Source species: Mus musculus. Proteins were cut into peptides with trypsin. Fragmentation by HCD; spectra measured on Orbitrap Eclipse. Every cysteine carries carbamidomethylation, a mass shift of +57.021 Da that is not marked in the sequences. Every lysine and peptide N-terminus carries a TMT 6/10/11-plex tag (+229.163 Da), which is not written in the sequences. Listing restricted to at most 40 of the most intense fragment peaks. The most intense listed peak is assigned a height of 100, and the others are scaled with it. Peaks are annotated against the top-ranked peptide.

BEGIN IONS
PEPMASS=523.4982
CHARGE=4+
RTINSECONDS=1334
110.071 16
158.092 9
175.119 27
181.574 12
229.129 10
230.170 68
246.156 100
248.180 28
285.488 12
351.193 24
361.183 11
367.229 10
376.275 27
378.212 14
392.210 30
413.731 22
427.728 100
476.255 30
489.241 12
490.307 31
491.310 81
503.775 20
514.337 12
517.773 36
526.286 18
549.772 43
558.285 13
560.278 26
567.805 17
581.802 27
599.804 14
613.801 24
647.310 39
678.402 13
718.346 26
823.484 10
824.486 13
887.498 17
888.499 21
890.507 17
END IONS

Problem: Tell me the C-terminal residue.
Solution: Arginine (R)

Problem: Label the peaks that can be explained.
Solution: y1 175.119; y2 246.156; y3 361.183; y4 489.241; y5 560.278; y6 647.310; y7 718.346; b4++ 392.210; b5++ 427.728; b5+++ 285.488; b6++ 476.255; b7++ 549.772; b8++ 613.801; y1-NH3 158.092; y2-NH3 229.129; Imm-H 110.071; tag ion 230.170

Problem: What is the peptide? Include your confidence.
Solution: MRHEAPM(ox)QM(ox)ASAQDAR
Conf.: secure
Also possible: none found

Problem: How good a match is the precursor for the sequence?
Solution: Calc. m/z 523.4987, error -1.0 ppm.

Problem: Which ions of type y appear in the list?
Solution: y1, y2, y3, y4, y5, y6 and y7.